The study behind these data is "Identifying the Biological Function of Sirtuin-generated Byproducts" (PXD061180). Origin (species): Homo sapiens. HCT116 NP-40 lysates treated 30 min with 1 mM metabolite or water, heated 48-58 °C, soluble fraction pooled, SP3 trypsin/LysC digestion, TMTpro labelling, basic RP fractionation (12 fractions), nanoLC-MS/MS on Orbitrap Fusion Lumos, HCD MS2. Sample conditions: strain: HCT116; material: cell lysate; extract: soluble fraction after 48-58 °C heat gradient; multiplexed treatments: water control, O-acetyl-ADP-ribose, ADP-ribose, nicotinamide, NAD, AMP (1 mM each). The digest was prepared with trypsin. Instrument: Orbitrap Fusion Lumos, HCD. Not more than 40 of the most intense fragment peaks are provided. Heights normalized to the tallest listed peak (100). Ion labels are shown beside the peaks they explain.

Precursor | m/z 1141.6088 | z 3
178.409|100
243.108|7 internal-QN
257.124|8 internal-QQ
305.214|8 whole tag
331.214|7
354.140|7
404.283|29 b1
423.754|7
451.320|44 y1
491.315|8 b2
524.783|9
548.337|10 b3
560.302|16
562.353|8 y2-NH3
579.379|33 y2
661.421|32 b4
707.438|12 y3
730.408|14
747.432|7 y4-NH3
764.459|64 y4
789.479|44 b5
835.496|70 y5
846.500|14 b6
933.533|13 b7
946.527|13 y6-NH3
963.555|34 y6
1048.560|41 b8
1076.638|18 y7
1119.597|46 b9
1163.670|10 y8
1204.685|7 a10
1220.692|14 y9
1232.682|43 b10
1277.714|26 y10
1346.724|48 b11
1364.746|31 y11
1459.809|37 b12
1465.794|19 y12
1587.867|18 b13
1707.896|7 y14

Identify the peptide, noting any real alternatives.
{"(+304.21)-VSGLQGSDALNIQQNQTSGGSLQAGQQK(+304.21)": 0.99}

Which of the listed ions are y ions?
y1, y2, y3, y4, y5, y6, y7, y8, y9, y10, y11, y12 and y14.

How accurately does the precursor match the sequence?
The m/z should be 1141.6088 in theory, so the error is 0.0 ppm.